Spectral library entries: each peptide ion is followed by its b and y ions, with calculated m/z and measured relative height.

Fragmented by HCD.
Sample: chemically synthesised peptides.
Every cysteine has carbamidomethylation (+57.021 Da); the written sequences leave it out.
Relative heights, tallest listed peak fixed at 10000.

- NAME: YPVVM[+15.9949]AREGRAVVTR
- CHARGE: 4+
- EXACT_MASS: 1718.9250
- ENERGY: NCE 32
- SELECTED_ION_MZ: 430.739
#m/z (Th)	INTENSITY	Annotation
175.119	1366	y1
261.123	490	b2
276.167	199	y2
372.220	230	y10^3
375.235	327	y3
379.735	4641	y7^2
421.231	327	y11^3
444.257	583	y8^2
454.254	5713	y12^3
487.277	10000	y13^3
519.628	8120	y14^3
545.341	861	y5
557.826	192	y10^2
631.343	198	y11^2
673.356	218	b12^2

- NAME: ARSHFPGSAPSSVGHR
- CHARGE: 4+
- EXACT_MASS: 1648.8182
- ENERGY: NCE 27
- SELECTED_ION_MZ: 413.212
#m/z (Th)	INTENSITY	Annotation
156.593	220	y2^2
175.119	2303	y1
185.103	555	y3^2
226.622	1447	b4^2
228.146	200	b2
234.638	1357	y4^2
278.154	462	y5^2
300.156	2083	b5^2
312.178	870	y2
321.670	190	y6^2
348.682	364	b6^2
351.181	3354	y11^3
369.199	10000	y3
370.196	2871	y7^2
377.193	520	b7^2
400.204	187	y12^3
420.709	1439	b8^2
449.230	282	y9^2
452.236	9316	b4
456.228	6108	b9^2
468.268	2725	y4
477.741	541	y10^2
504.754	662	b10^2
526.268	4094	y11^2
548.270	1155	b11^2
555.300	2864	y5
591.786	853	b12^2
599.305	5122	b5
642.332	2465	y6
668.331	652	y13^2
739.385	3359	y7
753.379	219	b7
810.422	329	y8
840.411	225	b8
897.454	406	y9
911.448	1710	b9
954.475	754	y10

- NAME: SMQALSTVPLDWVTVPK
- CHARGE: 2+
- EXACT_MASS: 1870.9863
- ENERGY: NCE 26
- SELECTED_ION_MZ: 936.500
#m/z (Th)	INTENSITY	Annotation
147.113	127	y1
219.080	171	b2
244.166	2769	y2
343.234	172	y3
347.138	1200	b3
418.175	2742	b4
444.282	386	y4
531.260	2115	b5
543.350	146	y5
618.292	781	b6
719.339	308	b7
729.429	337	y6
818.408	779	b8
844.456	109	y7
1054.593	10000	y9
1153.662	1951	y10
1254.709	2013	y11
1341.741	4810	y12
1454.825	1334	y13
1525.862	707	y14
1628.835	144	b15

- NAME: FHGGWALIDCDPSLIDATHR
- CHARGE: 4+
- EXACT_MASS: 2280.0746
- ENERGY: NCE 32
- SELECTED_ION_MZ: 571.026
#m/z (Th)	INTENSITY	Annotation
175.119	1279	y1
207.116	46	y3^2
242.635	66	y4^2
285.135	1405	b2
300.148	75	y5^2
312.178	918	y2
328.651	563	b6^2
337.186	171	y9^3
342.156	353	b3
356.690	351	y6^2
385.193	572	b7^2
399.178	355	b4
413.226	1407	y3
413.233	1407	y7^2
428.872	54	y11^3
441.735	80	b8^2
456.749	361	y8^2
484.263	3174	y4
499.248	83	b9^2
504.909	72	y13^3
505.275	7935	y9^2
562.788	1765	y10^2
585.257	1064	b5
599.290	6304	y5
628.309	1476	y16^3
642.804	1823	y11^2
656.294	10000	b6
700.317	3337	y12^2
712.374	4404	y6
756.859	1409	y13^2
769.378	8120	b7
813.401	91	y14^2
825.458	1608	y7
882.462	394	b8
912.490	1630	y8
997.489	88	b9
1009.543	6323	y9
1124.569	1100	y10
1284.600	63	y11
1399.627	70	y12

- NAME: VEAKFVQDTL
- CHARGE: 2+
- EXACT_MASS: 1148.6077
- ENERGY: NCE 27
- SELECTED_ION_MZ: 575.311
#m/z (Th)	INTENSITY	Annotation
132.102	3298	y1
229.118	10000	b2
233.150	5293	y2
300.155	1349	b3
348.177	653	y3
401.727	799	b7^2
428.250	1133	b4
459.240	3020	b8^2
476.235	1455	y4
509.764	3933	b9^2
575.319	4651	b5
674.387	4060	b6
722.372	279	y6
802.446	3630	b7
850.467	1138	y7
917.473	6113	b8
921.504	7051	y8
1018.520	2147	b9
1050.547	2205	y9

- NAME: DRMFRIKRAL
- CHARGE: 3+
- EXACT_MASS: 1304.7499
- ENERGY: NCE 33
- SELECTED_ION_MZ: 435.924
#m/z (Th)	INTENSITY	Annotation
132.102	10000	y1
203.139	785	y2
244.171	365	y4^2
272.135	1185	b2
300.713	876	y5^2
353.676	4097	b5^2
403.176	641	b3
452.298	3081	y7^2
474.266	727	b7^2
487.335	2670	y4
517.818	7247	y8^2
550.244	583	b4
552.316	491	b8^2
600.419	2684	y5

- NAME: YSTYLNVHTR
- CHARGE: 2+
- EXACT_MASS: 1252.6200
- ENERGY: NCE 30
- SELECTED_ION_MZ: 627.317
#m/z (Th)	INTENSITY	Annotation
175.119	1049	y1
251.103	2399	b2
276.167	2241	y2
352.150	1287	b3
370.214	975	y6^2
413.226	3813	y3
451.746	2209	y7^2
502.270	3328	y8^2
512.294	2383	y4
545.786	2749	y9^2
626.337	9927	y5
628.298	185	b5
739.421	10000	y6
902.484	7261	y7
978.468	227	b8
1003.532	6504	y8
1090.564	3372	y9

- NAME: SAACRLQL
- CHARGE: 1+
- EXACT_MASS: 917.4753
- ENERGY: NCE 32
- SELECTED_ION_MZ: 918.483
#m/z (Th)	INTENSITY	Annotation
159.076	944	b2
230.114	2061	b3
260.160	805	y2
390.144	2507	b4
529.346	1912	y4
546.245	10000	b5
659.329	4055	b6
689.376	1726	y5
760.413	1415	y6
787.388	5352	b7

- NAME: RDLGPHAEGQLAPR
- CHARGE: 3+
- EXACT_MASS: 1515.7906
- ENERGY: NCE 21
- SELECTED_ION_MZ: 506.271
#m/z (Th)	INTENSITY	Annotation
272.135	989	b2
272.172	1066	y2
338.680	10000	b6^2
343.209	2825	y3
374.198	7559	b7^2
438.720	9458	b8^2
456.293	3379	y4
467.230	3679	b9^2
531.260	4233	b10^2
584.352	1043	y5
587.802	3835	b11^2
623.320	6772	b12^2
623.339	6772	y12^2
641.373	5469	y6
676.353	1379	b6
770.416	5811	y7
841.453	7017	y8